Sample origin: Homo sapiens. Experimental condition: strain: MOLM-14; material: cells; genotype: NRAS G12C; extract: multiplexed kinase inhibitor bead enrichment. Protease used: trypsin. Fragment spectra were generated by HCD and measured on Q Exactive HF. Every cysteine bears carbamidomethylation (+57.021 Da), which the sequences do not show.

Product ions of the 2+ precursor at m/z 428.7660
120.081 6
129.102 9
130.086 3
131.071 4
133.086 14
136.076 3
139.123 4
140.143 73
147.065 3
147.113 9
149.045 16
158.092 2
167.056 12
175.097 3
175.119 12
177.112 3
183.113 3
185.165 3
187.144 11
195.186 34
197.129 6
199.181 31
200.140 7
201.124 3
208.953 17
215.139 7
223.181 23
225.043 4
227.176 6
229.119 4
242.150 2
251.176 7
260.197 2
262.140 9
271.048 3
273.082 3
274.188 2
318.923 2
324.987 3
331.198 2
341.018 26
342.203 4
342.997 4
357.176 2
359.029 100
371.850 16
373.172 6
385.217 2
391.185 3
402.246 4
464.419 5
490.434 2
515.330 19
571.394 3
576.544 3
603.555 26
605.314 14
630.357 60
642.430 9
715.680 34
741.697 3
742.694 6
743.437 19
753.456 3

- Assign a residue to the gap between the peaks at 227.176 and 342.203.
  The gap comes to 115.027. The residue that fits is aspartate (D), residue mass 115.027.

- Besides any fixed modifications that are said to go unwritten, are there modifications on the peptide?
  No, nothing to report.

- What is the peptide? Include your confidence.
  1) LLDLQVR 99%

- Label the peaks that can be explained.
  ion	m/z
y1	175.119
y2	274.188
y3	402.246
y4	515.330
y5	630.357
y6	743.437
b2	227.176
b3	342.203
y1-NH3	158.092
y3-NH3	385.217
a2	199.181
int(DLQ)	357.176

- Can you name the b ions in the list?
  b2 and b3.